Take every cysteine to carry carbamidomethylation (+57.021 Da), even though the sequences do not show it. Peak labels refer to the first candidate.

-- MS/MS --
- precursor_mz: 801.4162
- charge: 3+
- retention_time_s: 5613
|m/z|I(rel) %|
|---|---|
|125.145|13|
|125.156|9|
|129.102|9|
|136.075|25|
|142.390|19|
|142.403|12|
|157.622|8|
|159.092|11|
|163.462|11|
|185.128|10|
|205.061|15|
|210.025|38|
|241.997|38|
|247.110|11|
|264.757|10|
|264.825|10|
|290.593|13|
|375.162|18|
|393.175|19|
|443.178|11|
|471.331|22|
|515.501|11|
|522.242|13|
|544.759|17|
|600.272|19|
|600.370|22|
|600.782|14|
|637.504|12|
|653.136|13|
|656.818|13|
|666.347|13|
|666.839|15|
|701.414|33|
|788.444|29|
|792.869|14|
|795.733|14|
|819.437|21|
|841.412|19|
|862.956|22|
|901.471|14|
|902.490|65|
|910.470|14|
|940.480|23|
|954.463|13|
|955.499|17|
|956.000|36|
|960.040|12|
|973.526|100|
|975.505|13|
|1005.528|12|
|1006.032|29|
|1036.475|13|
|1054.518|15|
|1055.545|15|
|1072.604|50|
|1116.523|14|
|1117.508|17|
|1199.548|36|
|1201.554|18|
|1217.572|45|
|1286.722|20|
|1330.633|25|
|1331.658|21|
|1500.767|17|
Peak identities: [(471.33, "y4"), (600.37, "y5"), (701.41, "y6"), (788.44, "y7"), (902.49, "y8"), (973.53, "y9"), (1072.60, "y10"), (1286.72, "y12"), (819.44, "y15++"), (862.96, "y16++"), (956.00, "y17++"), (1005.53, "y18++"), (393.18, "b3"), (1116.52, "b9"), (1217.57, "b10"), (1330.63, "b11"), (1500.77, "b13"), (247.11, "b2-H2O"), (375.16, "b3-H2O"), (1199.55, "b10-H2O"), (600.27, "b10-H2O++"), (656.82, "b11-H2O++"), (1036.48, "b19-H2O++"), (795.73, "parent-NH3+++"), (136.08, "Y immonium"), (159.09, "W immonium")]
Possible sequences:
#1 YTQVWSHDVTIVANSTEASR[+6.0201]K[+4.0251] (secure)
Modified residues: a heavy SILAC label on R20 and a SILAC label on K21 | Chemical formula: C98[13C]6H158[2H]4N30O35 | Precursor mass error: -0.1 ppm | Explained intensity: 55% | Bonds covered: 13 of 20 | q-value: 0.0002

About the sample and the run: Digestion of the proteins employed trypsin. Fragment spectra were generated by HCD and measured on Orbitrap Fusion.